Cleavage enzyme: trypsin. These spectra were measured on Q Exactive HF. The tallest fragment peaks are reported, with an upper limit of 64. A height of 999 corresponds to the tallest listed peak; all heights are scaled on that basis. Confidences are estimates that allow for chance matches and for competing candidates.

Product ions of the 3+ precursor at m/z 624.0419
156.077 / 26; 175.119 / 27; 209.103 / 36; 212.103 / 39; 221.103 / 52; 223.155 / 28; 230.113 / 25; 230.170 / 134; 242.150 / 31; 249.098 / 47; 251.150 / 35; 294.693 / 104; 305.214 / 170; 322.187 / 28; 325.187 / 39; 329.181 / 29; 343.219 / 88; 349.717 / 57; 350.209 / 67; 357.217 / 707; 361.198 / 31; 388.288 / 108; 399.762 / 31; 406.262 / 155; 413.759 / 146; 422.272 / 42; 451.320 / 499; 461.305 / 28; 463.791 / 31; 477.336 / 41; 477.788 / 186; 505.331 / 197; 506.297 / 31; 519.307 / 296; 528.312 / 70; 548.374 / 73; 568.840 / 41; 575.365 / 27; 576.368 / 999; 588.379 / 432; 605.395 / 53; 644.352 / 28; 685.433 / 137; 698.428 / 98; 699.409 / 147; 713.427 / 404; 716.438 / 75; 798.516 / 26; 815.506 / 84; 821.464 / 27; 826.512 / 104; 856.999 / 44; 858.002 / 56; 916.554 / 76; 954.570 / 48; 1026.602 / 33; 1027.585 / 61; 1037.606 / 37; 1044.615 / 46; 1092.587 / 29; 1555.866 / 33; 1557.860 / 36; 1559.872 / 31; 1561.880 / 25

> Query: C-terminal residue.
Lysine, symbol K.

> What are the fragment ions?
mz,ion
451.32,y1 +K(+304.21)
588.38,y2 +H
294.69,y2++
716.44,y3 +Q
815.51,y4 +V
916.55,y5 +T
1044.62,y6 +Q
406.26,b1 +(+304.21)-T
505.33,b2 +V
576.37,b3 +A
713.43,b4 +H
357.22,b4++
826.51,b5 +I
413.76,b5++
954.57,b6 +Q
477.79,b6++
528.31,b7++ +T
698.43,y3-H2O
699.41,y3-NH3
350.21,y3-NH3++
1026.60,y6-H2O
1027.59,y6-NH3
1037.61,b7-H2O
519.31,b7-H2O++
568.84,b8-H2O++
477.34,a2
548.37,a3
685.43,a4
798.52,a5
209.10,int(AH)
212.10,int(QT-H2O)
223.16,int(HI-CO)
230.11,int(QT)
242.15,int(IQ)
251.15,int(HI)
322.19,int(AHI)
329.18,int(QTV)
305.21,intact tag

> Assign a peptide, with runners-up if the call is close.
(+304.21)-TVAHIQTVQHK(+304.21)
Assignment confidence: high
Lower-ranked matches: n/a

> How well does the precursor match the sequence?
The calculated value is m/z 624.0433, and the resulting error is -2.3 ppm.